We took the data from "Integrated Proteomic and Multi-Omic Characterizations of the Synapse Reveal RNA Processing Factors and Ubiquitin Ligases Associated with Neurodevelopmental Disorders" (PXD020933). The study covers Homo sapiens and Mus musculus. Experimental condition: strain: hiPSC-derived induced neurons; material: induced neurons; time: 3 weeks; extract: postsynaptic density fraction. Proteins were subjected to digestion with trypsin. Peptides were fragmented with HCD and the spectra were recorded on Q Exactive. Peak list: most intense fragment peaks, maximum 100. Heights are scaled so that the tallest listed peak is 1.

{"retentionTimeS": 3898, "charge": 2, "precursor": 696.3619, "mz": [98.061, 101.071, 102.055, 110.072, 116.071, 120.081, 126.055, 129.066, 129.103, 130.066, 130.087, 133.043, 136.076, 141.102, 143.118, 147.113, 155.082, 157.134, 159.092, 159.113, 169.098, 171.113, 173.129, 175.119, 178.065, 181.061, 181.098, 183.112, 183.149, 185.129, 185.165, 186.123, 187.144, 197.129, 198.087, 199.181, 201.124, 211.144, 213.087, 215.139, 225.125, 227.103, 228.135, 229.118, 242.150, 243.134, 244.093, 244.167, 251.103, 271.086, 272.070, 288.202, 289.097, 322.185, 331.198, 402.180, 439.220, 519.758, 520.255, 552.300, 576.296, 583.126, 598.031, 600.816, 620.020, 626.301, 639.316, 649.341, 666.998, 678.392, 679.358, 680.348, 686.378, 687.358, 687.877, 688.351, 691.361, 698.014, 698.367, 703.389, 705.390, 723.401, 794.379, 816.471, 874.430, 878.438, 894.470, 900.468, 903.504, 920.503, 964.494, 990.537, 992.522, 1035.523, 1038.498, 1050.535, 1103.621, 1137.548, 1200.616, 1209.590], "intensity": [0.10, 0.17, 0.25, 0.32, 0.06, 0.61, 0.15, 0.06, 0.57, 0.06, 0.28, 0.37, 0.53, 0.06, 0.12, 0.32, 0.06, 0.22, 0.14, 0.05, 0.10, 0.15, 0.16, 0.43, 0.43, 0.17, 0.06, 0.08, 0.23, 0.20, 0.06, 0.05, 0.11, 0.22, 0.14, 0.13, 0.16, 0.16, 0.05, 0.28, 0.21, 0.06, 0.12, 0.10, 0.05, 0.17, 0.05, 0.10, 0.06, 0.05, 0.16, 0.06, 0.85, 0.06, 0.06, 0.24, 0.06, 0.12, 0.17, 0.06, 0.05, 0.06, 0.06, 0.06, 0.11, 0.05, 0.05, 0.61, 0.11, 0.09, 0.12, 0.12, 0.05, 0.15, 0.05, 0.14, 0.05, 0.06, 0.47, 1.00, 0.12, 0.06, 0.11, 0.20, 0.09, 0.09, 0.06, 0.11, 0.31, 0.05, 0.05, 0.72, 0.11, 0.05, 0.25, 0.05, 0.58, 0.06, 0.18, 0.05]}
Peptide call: C(+57.02)QLSSLPGNIFR
Probability: 99%
Runners-up: none
Modifications: carbamidomethylation on C1
Molecular formula: C60H98N18O18S
Calculated mass: 1390.7027 Da
Matched intensity: 34%
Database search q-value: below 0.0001
Neutral mass: 1390.709 Da
Residues the ladder does not order: C1-Q2, P7-I10
Labelled peaks:
mz,ion
175.12,y1
322.19,y2
703.39,y6
816.47,y7
903.50,y8
990.54,y9
1103.62,y10
289.10,b2
402.18,b3
271.09,b2-H2O
272.07,b2-NH3
133.04,a1
687.36,precursor-H2O²⁺
101.07,imm Q
120.08,imm F